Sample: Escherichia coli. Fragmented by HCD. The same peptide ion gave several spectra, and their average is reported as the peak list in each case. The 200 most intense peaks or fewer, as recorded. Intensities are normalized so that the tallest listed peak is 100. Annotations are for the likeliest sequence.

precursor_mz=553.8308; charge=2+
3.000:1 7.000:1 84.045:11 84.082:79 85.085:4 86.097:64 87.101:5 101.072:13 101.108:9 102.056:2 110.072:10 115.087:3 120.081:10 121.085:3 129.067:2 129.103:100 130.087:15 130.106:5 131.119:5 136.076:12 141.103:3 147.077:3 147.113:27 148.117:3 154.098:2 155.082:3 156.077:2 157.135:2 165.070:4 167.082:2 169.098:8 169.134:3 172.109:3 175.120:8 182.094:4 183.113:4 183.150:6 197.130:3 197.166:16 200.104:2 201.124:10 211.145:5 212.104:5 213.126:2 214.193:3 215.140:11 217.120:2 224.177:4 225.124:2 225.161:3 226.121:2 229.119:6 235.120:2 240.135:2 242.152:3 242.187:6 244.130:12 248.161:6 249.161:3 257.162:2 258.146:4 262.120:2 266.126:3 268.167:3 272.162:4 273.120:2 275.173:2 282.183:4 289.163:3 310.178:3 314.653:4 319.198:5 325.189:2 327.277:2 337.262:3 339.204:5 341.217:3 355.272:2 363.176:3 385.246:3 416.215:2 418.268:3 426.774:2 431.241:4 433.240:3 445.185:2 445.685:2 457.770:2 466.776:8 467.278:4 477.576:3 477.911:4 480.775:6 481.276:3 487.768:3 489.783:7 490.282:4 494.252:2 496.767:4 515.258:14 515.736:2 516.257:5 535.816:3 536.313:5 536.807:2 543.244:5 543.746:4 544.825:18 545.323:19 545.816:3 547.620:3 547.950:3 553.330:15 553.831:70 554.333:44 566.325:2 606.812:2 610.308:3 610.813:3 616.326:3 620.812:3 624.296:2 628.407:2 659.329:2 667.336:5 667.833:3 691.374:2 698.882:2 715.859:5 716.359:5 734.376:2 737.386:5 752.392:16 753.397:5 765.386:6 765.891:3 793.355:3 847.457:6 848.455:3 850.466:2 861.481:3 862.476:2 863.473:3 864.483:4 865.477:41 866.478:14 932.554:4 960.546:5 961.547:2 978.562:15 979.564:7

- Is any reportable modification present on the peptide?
  Yes, record a sodium ion in place of a proton on E5.

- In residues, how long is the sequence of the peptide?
  Residue count: 10.

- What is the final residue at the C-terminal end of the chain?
  K (lysine).

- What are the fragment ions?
  imm(Q-NH3) 84.045; imm(K-NH3) 84.082; imm(K-NH3) iso1 85.085; imm(L/I) 86.097; imm(L/I) iso1 87.101; imm(Q) 101.072; a1 101.108; y1-H2O 129.103; y1-NH3 130.087; y1-H2O iso1 130.106; y1 147.113; y1 iso1 148.117; a2 214.193; b2-H2O 224.177; b2-NH3 225.161; b2 242.187; a3 327.277; b3-H2O 337.262; b3 355.272; b8^2 431.241; y8^2 433.240; b9^2 480.775; b9^2 iso1 481.276; y9^2 489.783; y9^2 iso1 490.282; precursor-H2O^2 544.825; precursor-NH3^2 545.323; precursor-NH3^2 iso1 545.816; precursor^2 553.831; precursor^2 iso1 554.333; b6 691.374; y7-H2O 734.376; y7 752.392; y7 iso1 753.397; y8-H2O 847.457; y8-H2O iso1 848.455; b8 861.481; b8 iso1 862.476; y8 865.477; y8 iso1 866.478; a9 932.554; b9 960.546; b9 iso1 961.547; y9 978.562; y9 iso1 979.564

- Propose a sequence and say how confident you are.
  KIIGEQLGVK + a sodium ion in place of a proton (+21.982 Da) (site open)
Probability correct: 0.99